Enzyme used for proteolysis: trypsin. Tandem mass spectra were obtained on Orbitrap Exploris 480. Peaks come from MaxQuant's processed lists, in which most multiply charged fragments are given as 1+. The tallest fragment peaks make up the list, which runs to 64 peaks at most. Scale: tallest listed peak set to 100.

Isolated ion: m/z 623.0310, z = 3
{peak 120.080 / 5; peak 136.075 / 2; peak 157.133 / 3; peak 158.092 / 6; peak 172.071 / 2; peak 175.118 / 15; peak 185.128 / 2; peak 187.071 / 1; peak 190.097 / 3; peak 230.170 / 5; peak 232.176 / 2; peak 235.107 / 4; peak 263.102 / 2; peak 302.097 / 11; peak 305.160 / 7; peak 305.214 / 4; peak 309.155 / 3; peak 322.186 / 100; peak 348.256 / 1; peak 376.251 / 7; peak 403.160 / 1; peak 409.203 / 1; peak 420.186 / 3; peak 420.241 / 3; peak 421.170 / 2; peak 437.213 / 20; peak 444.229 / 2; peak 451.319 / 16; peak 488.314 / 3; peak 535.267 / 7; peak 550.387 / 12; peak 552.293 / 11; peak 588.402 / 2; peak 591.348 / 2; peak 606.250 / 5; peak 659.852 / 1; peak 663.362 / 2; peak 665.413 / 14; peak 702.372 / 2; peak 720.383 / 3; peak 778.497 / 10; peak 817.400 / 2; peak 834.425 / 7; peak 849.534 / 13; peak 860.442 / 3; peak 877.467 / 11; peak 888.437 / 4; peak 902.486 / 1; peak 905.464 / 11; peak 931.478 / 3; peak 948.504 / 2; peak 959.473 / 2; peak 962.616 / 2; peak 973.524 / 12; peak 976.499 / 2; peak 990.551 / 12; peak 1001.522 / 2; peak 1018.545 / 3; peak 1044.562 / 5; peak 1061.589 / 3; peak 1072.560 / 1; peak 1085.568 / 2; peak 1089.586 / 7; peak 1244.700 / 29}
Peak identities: 451.32 = y1, 550.39 = y2, 665.41 = y3, 778.50 = y4, 849.53 = y5, 962.62 = y6, 663.36 = b3, 720.38 = b4, 834.43 = b5, 905.46 = b6, 1018.55 = b7, 1089.59 = b8, 702.37 = b4-H2O, 817.40 = b5-NH3, 409.20 = b5-NH3²⁺, 888.44 = b6-NH3, 444.23 = b6-H2O²⁺, 1001.52 = b7-NH3, 1072.56 = b8-NH3, 877.47 = a6, 990.55 = a7, 1061.59 = a8, 305.21 = cleaved tag
Best candidate: DDK(+304.21)GNAIALDVK(+304.21), probability 0.99
Modified residues: a TMTpro tag on K3 and a TMTpro tag on K12; Chemical formula: C69[13C]14H141N17[15N]4O26; Mass error: +0.2 ppm; Share of listed intensity explained: 32%; Cleavages seen: 9 of 11; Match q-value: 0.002; Residues whose order the peaks leave open: D1-K3